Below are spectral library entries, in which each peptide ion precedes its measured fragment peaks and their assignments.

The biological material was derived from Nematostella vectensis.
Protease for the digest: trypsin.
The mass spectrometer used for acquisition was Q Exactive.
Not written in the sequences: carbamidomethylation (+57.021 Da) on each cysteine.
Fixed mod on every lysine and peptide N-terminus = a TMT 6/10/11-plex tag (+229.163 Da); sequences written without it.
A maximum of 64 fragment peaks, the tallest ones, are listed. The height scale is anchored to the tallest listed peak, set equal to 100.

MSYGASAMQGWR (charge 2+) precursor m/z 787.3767
• 101.071 — 6 [Q immonium]
• 104.053 — 6 [M immonium]
• 110.071 — 11
• 112.087 — 6 [R-NH3 immonium]
• 115.087 — 3
• 120.081 — 5
• 136.075 — 7 [Y immonium]
• 138.055 — 5
• 140.047 — 31
• 150.054 — 3
• 158.092 — 8 [y1-NH3]
• 158.135 — 4
• 159.091 — 15 [W immonium]
• 164.046 — 6
• 168.065 — 9
• 175.118 — 30 [y1]
• 176.159 — 15
• 182.057 — 3
• 188.159 — 11
• 230.169 — 100 [cleaved tag]
• 244.107 — 7
• 248.180 — 8
• 266.078 — 7
• 273.211 — 3
• 284.088 — 3
• 301.207 — 4
• 301.243 — 4
• 307.104 — 9
• 325.115 — 5
• 329.237 — 6
• 333.215 — 13 [a1]
• 344.170 — 5 [y2-NH3]
• 355.193 — 6
• 361.210 — 18 [b1]
• 369.209 — 5
• 376.275 — 15
• 401.192 — 4 [y3-NH3]
• 418.219 — 3 [y3]
• 420.247 — 4 [a2]
• 440.214 — 3
• 448.242 — 12 [b2]
• 529.249 — 3 [y4-NH3]
• 572.323 — 6
• 583.309 — 6 [a3]
• 586.859 — 4
• 611.304 — 5 [b3]
• 668.325 — 6 [b4]
• 739.362 — 8 [b5]
• 778.368 — 6 [p-H2O 2+]
• 808.383 — 5 [b6-H2O]
• 826.394 — 11 [b6]
• 835.387 — 6 [y7]
• 879.421 — 4 [b7-H2O]
• 897.430 — 15 [b7]
• 906.416 — 3 [y8]
• 963.443 — 13 [y9]
• 1028.469 — 10 [b8]
• 1126.505 — 10 [y10]
• 1156.533 — 6 [b9]
• 1213.540 — 29 [b10]
• 1344.571 — 10
• 1398.582 — 8
• 1415.604 — 22
• 1416.601 — 63
Assignment confidence: very high

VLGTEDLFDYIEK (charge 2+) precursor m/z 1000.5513
• 100.103 — 3
• 120.080 — 4 [F immonium]
• 136.075 — 7 [Y immonium]
• 158.135 — 4
• 175.155 — 1
• 176.159 — 16
• 188.159 — 9
• 219.146 — 1
• 229.165 — 2
• 229.184 — 1
• 230.169 — 100 [cleaved tag]
• 248.179 — 1
• 263.101 — 1 [int. FD]
• 301.242 — 37 [a1]
• 313.242 — 2
• 328.234 — 1
• 328.253 — 3
• 329.237 — 58 [b1]
• 330.177 — 2
• 346.122 — 1 [int. TED]
• 376.185 — 2 [int. DLF]
• 376.274 — 37 [y1]
• 403.144 — 1 [int. GTED]
• 414.326 — 4 [a2]
• 442.320 — 22 [b2]
• 487.306 — 2 [y2-H2O]
• 498.217 — 1
• 499.342 — 10 [b3]
• 505.316 — 22 [y2]
• 516.228 — 2
• 556.362 — 2
• 572.394 — 3 [a4]
• 600.389 — 7 [b4]
• 618.399 — 10 [y3]
• 624.335 — 1
• 701.436 — 2 [a5]
• 729.431 — 6 [b5]
• 781.461 — 22 [y4]
• 826.447 — 1 [b6-H2O]
• 844.457 — 24 [b6]
• 896.488 — 6 [y5]
• 957.541 — 7 [b7]
• 1043.556 — 5 [y6]
• 1104.609 — 3 [b8]
• 1156.639 — 6 [y7]
• 1219.635 — 12 [b9]
• 1271.667 — 2 [y8]
• 1354.700 — 1 [a10]
• 1382.699 — 3 [b10]
• 1383.701 — 7
• 1401.713 — 3
• 1495.785 — 1 [b11]
• 1496.788 — 3
• 1502.760 — 2
• 1558.774 — 2 [y11]
• 1559.781 — 8
• 1625.825 — 4
• 1671.860 — 2 [y12]
• 1672.865 — 9
• 1771.932 — 2
• 1825.954 — 3
• 1842.968 — 6
• 1843.967 — 16
• 1983.082 — 8
Assignment confidence: very high

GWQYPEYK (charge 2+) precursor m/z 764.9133
• 100.103 — 3
• 110.071 — 10
• 120.081 — 3
• 133.042 — 4
• 136.075 — 8 [Y immonium]
• 138.054 — 4
• 140.046 — 31
• 150.054 — 4
• 158.135 — 5
• 159.091 — 6 [W immonium]
• 164.046 — 5
• 168.065 — 8
• 175.118 — 4
• 176.159 — 14
• 188.159 — 12
• 227.101 — 4 [int. PE]
• 229.165 — 4
• 230.169 — 100 [cleaved tag]
• 248.180 — 7
• 259.196 — 5 [a1]
• 266.078 — 7
• 284.088 — 5
• 287.190 — 25 [b1]
• 289.093 — 3
• 307.104 — 7
• 315.144 — 3 [int. WQ]
• 315.258 — 5
• 325.115 — 4
• 343.253 — 7
• 355.193 — 8
• 369.207 — 4
• 376.274 — 33 [y1]
• 382.208 — 4
• 433.295 — 5
• 445.274 — 20 [a2]
• 473.269 — 29 [b2]
• 490.295 — 8
• 513.252 — 3
• 539.337 — 31 [y2]
• 573.332 — 17 [a3]
• 601.327 — 75 [b3]
• 607.307 — 3
• 608.303 — 11
• 640.694 — 3
• 668.378 — 5 [y3]
• 736.394 — 29
• 771.365 — 3
• 928.493 — 28 [y5]
• 962.488 — 4 [a6]
• 990.484 — 12 [b6]
• 1039.527 — 5 [y6-NH3]
• 1056.552 — 7 [y6]
• 1125.551 — 5 [a7]
• 1153.544 — 7 [b7]
• 1171.557 — 3
• 1173.690 — 3
• 1185.619 — 3
• 1242.629 — 4 [y7]
• 1299.647 — 7
• 1353.664 — 6
• 1370.689 — 18
• 1371.684 — 55
• 1464.799 — 4
• 1510.797 — 4
Assignment confidence: very high

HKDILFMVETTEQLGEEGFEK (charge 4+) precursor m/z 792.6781
• 101.071 — 22 [Q immonium]
• 102.055 — 46 [E immonium]
• 104.053 — 9 [M immonium]
• 110.071 — 20 [H immonium]
• 120.081 — 51 [F immonium]
• 136.075 — 8
• 159.076 — 14 [int. GE-CO]
• 159.132 — 7
• 167.081 — 6
• 171.112 — 9 [int. LG]
• 175.118 — 9
• 176.159 — 10
• 177.101 — 7
• 185.091 — 14
• 187.071 — 34 [int. GE]
• 195.075 — 8
• 213.086 — 10 [int. ET-H2O]
• 229.118 — 7 [int. DI]
• 230.169 — 53 [cleaved tag]
• 231.097 — 14 [int. ET]
• 240.097 — 15 [int. EQ-H2O]
• 258.107 — 11 [int. EQ]
• 296.123 — 6
• 298.101 — 8 [int. GEE-H2O]
• 314.133 — 8
• 316.113 — 8 [int. GEE]
• 376.274 — 82 [y1]
• 487.307 — 10 [y2-H2O]
• 504.766 — 8
• 505.317 — 79 [y2]
• 579.995 — 7
• 652.384 — 32 [y3]
• 709.405 — 86 [y4]
• 780.419 — 7
• 820.436 — 7 [b17 3+]
• 838.446 — 31 [y5]
• 839.512 — 40 [b3]
• 952.592 — 14 [b4]
• 960.538 — 7
• 967.492 — 9 [y6]
• 1006.491 — 6 [y7-H2O]
• 1016.051 — 11 [b13 2+]
• 1024.511 — 45 [y7]
• 1065.678 — 44 [b5]
• 1137.596 — 9 [y8]
• 1184.750 — 10 [a6]
• 1212.746 — 83 [b6]
• 1315.795 — 7 [a7]
• 1343.785 — 100 [b7]
• 1414.853 — 6 [a8]
• 1442.853 — 73 [b8]
• 1543.899 — 6 [a9]
• 1571.894 — 77 [b9]
• 1584.917 — 8
• 1654.930 — 28 [b10-H2O]
• 1672.940 — 19 [b10]
• 1712.955 — 9
• 1737.967 — 15
• 1755.981 — 27 [b11-H2O]
• 1885.021 — 12 [b12-H2O]
• 1903.035 — 13 [b12]
• 1921.063 — 15
• 2032.092 — 26
• 2377.334 — 7
Assignment confidence: very high

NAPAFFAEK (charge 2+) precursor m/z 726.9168
• 100.102 — 3
• 110.071 — 10
• 120.080 — 8 [F immonium]
• 141.102 — 3 [int. AP-CO]
• 158.135 — 4
• 169.096 — 7 [int. AP]
• 175.118 — 5
• 175.155 — 3
• 176.159 — 15
• 188.159 — 10
• 229.166 — 3
• 230.169 — 100 [cleaved tag]
• 247.195 — 3
• 273.211 — 3
• 301.242 — 5
• 316.164 — 6 [int. PAF]
• 316.216 — 13 [a1]
• 329.237 — 6
• 344.211 — 71 [b1]
• 376.274 — 38 [y1]
• 387.253 — 42 [a2]
• 415.248 — 58 [b2]
• 435.237 — 3
• 463.232 — 3 [int. PAFF]
• 487.306 — 3 [y2-H2O]
• 505.316 — 19 [y2]
• 506.275 — 2
• 512.301 — 4 [b3]
• 534.268 — 3 [int. PAFFA]
• 555.344 — 5 [a4]
• 560.358 — 2
• 576.353 — 24 [y3]
• 583.337 — 15 [b4]
• 591.331 — 9
• 648.352 — 13
• 702.410 — 8 [a5]
• 705.449 — 3
• 713.375 — 2 [b5-NH3]
• 719.425 — 7
• 723.419 — 19 [y4]
• 730.405 — 17 [b5]
• 747.420 — 12
• 849.478 — 5 [a6]
• 862.571 — 7
• 870.488 — 16 [y5]
• 877.472 — 13 [b6]
• 880.451 — 2
• 881.449 — 6
• 941.525 — 8 [y6]
• 948.509 — 7 [b7]
• 1038.577 — 56 [y7]
• 1077.551 — 9 [b8]
• 1095.562 — 3
• 1109.614 — 14 [y8]
• 1177.641 — 4
• 1223.659 — 8
• 1237.713 — 8
• 1274.692 — 5
• 1277.677 — 4
• 1294.698 — 11
• 1295.695 — 49
• 1334.766 — 13
• 1431.817 — 12
• 1435.791 — 15
Assignment confidence: very high